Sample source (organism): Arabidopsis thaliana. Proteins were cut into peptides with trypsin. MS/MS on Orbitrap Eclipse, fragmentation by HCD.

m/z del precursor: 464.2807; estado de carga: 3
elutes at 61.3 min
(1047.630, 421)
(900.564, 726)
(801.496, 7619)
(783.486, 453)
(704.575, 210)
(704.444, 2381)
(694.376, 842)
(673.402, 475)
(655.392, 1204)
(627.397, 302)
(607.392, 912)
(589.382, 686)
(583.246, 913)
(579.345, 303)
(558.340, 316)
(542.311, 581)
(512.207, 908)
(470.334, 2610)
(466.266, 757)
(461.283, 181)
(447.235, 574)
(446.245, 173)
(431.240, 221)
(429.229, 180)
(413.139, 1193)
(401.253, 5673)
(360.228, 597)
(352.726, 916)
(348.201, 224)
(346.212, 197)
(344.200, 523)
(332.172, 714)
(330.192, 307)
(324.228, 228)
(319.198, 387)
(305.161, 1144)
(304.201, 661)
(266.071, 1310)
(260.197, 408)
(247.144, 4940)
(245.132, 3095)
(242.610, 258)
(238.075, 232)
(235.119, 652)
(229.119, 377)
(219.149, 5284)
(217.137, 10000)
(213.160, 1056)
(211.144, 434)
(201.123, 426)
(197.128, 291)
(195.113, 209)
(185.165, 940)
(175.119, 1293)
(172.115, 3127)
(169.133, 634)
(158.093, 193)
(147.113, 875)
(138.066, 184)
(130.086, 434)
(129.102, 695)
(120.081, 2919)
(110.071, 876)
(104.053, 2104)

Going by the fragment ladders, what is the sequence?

The uncharged mass of the precursor at m/z 464.2807 (3+) is 1389.820 Da.

y series, read from the C-terminus, beginning at water plus a proton (19.018):
y1 147.113: +128.095 = K
y2 260.197: +113.084 = L/I
y4 470.334: +210.137 = possibly L/I + P
y5 607.392: +137.058 = H
y6 704.444: +97.052 = P
y7 801.496: +97.052 = P
y8 900.564: +99.068 = V
y9 1047.630: +147.066 = F
Last y ion to whole peptide (MH+): 343.20 = a stretch of undetermined residues

b series, read from the N-terminus, beginning at a proton (1.007):
b2 245.132: +244.125 = possibly F + P, or L/I + M
b3 344.200: +99.068 = V

From these steps alone: [244.125]VFVPPH[210.137]LK. Each L may be isoleucine.

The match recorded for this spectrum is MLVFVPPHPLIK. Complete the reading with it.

Gap 244.125 -> ML (244.125)
Gap 210.137 -> PL (210.137)
Whole peptide: calculated 1389.821 Da, measured 1389.820.

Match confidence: 0.99
What each peak is: a2 (217.137), y7 (801.496), y7 2+ (401.253), internal-VF-CO (219.149), internal-VF (247.144), b2 (245.132), imm F (120.081), y4 (470.334), y6 (704.444), imm M (104.053), internal-PPHPLI (655.392), internal-LV (213.160), internal-LV-CO (185.165), y6 2+ (352.726), y5 (607.392), imm H (110.071), y1 (147.113), y8 (900.564), internal-PPH (332.172), y1-H2O (129.102), y5 2+ (304.201), internal-PH (235.119), internal-VP-CO (169.133), internal-LVF (360.228), internal-PPHPL (542.311), b3 (344.200), internal-PL (211.144), y1-NH3 (130.086), y9 (1047.630), y2 (260.197), internal-PHPLI (558.340), internal-VP (197.128), internal-PLI (324.228), internal-HPL (348.201), internal-VPPH (431.240), internal-PP (195.113), internal-VFV (346.212), internal-HPLI (461.283)